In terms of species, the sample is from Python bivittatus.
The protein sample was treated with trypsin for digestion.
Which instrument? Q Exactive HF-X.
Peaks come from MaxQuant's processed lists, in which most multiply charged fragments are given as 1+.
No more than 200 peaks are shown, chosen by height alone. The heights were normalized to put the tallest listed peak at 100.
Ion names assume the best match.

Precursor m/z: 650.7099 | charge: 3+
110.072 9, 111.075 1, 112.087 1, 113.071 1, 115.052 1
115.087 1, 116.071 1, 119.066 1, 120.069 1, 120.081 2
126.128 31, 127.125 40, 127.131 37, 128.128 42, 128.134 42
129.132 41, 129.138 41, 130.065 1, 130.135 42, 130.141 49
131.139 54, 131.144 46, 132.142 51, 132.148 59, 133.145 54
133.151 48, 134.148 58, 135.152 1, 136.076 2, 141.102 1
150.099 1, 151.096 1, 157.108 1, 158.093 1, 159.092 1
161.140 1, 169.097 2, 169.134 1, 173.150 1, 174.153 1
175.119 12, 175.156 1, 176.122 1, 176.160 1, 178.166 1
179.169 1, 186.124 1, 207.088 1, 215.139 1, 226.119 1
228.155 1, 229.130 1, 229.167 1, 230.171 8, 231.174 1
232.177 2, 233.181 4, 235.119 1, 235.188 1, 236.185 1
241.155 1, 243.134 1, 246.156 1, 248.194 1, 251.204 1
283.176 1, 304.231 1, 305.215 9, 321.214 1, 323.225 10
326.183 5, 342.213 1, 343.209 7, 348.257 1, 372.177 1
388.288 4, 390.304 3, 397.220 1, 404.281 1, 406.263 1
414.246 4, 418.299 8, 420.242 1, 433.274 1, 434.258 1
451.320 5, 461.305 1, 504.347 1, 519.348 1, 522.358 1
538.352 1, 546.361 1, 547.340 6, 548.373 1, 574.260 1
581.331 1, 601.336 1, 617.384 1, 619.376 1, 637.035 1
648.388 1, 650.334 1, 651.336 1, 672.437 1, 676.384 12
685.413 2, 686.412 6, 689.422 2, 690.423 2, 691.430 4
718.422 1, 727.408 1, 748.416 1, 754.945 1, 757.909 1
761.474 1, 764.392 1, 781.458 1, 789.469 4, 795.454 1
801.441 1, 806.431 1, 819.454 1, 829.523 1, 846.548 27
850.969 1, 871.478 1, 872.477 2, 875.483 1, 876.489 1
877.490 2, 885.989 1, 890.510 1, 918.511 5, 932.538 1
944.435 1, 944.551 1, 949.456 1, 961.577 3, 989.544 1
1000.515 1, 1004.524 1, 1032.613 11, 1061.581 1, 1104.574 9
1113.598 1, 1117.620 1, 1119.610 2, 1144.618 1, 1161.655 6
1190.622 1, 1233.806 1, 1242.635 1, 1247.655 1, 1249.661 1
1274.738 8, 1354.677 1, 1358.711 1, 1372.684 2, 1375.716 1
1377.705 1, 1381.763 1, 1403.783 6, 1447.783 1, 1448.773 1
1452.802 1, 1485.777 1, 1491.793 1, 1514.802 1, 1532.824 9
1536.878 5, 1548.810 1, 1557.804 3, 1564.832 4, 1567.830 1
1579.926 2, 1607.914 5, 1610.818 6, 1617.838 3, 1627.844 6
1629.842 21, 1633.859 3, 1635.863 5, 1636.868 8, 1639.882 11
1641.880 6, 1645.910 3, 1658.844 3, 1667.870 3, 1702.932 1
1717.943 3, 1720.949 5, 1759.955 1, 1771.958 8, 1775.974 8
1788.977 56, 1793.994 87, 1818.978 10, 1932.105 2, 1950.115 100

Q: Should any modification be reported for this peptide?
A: Yes, list a TMTpro tag on the N-terminus and a TMTpro tag on K8.

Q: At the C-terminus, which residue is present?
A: Arginine (R).

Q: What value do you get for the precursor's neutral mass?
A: That works out to 1949.108 Da: (m/z − 1.00728) × 3.

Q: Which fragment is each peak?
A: 112.09 = imm R-NH3, 126.13 = tag reporter, 127.13 = tag reporter, 127.13 = tag reporter, 128.13 = tag reporter, 128.13 = tag reporter, 129.13 = tag reporter, 129.14 = tag reporter, 130.14 = tag reporter, 130.14 = tag reporter, 131.14 = tag reporter, 131.14 = tag reporter, 132.14 = tag reporter, 132.15 = tag reporter, 133.15 = tag reporter, 133.15 = tag reporter, 134.15 = tag reporter, 135.15 = tag reporter, 157.11 = y1-H2O, 158.09 = y1-NH3, 175.12 = y1, 176.12 = y1+i, 229.13 = y2-NH3, 246.16 = y2, 305.22 = tag ion, 326.18 = y3-NH3, 343.21 = y3, 372.18 = int. EEI, 390.30 = a1, 397.22 = y4-NH3, 414.25 = y4, 418.30 = b1, 519.35 = a2, 547.34 = b2, 581.33 = y8²⁺, 619.38 = int. ADK(tmtpro), 648.39 = a3, 672.44 = int. K(tmtpro)APA, 676.38 = b3, 748.42 = int. EADK(tmtpro), 757.91 = y11-H2O²⁺, 761.47 = a4, 789.47 = b4, 795.45 = b9-H2O²⁺, 829.52 = y5-NH3, 846.55 = y5, 890.51 = a5, 918.51 = b5, 944.55 = y6-NH3, 961.58 = y6, 989.54 = b6, 1032.61 = y7, 1104.57 = b7, 1144.62 = y8-NH3, 1161.66 = y8, 1274.74 = y9, 1403.78 = y10, 1514.80 = y11-H2O, 1532.82 = y11, 1536.88 = b8, 1579.93 = a9, 1607.91 = b9, 1950.12 = parent

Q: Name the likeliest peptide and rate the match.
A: (tmtpro)-LEEIEADK(tmtpro)APAR
Est. probability: 0.99

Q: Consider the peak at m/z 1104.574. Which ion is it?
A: The peak at m/z 1104.574 is assigned to b7, which represents the first 7 residues (LEEIEAD), charge 1+.

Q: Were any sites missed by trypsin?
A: Cleavage did not occur after K8; the total is 1.

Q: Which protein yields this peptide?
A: ATP-binding cassette sub-family F member 3 (ABCF3, A0A9F2WJM3), residues 298 to 309.

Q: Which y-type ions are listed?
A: y1, y2, y3, y4, y5, y6, y7, y8, y9, y10 and y11.